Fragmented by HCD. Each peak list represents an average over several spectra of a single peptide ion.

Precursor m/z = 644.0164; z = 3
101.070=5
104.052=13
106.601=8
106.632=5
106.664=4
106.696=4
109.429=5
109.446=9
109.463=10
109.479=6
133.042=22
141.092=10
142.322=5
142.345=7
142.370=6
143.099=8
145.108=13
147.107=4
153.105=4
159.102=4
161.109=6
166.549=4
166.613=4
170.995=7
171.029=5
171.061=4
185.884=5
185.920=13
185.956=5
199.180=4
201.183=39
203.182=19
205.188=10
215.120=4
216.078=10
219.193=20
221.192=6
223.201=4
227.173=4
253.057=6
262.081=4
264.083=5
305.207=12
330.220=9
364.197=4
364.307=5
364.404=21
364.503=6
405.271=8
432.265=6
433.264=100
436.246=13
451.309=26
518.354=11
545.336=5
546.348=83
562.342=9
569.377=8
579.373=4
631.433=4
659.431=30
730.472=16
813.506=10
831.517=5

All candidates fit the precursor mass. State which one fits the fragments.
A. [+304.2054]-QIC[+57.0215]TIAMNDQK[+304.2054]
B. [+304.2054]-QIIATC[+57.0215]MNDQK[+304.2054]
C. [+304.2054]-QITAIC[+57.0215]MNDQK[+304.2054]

B, namely [+304.2054]-QIIATC[+57.0215]MNDQK[+304.2054].

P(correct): 0.99
Fragment annotation: 101.07 Imm-Q, 104.05 Imm-M, 133.04 Imm-C(cam), 199.18 internal II-CO, 227.17 internal II, 262.08 internal TC[+57.0215], 305.21 intact tag, 405.27 a1, 433.26 b1, 451.31 y1, 518.35 a2, 546.35 b2, 562.34 y2-NH3, 579.37 y2, 631.43 a3, 659.43 b3, 730.47 b4, 813.51 b5-H2O, 831.52 b5